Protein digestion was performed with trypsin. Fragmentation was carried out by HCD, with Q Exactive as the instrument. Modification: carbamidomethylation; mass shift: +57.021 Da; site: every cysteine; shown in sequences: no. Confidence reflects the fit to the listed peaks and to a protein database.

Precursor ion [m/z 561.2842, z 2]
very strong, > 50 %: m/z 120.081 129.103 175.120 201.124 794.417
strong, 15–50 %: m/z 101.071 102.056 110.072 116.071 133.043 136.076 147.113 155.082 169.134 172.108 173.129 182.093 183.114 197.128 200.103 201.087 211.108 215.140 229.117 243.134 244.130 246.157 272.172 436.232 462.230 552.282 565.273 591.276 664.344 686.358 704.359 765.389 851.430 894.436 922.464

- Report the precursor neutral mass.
  1120.554 Da; that is (m/z − 1.00728) times 2.

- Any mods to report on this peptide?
  Negative.

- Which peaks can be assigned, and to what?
  175.12  y1 +R
246.16  y2 +A
462.23  y4 +SE
591.28  y5 +E
704.36  y6 +L
851.43  y7 +F
922.46  y8 +A
200.10  b2 +QA
182.09  b2-H2O
101.07  a1
172.11  a2
552.28  parent-H2O++
102.06  immonium E
120.08  immonium F

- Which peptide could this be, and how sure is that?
  QAAFLESEAR
Posterior probability: 0.99

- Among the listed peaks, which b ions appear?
  b2.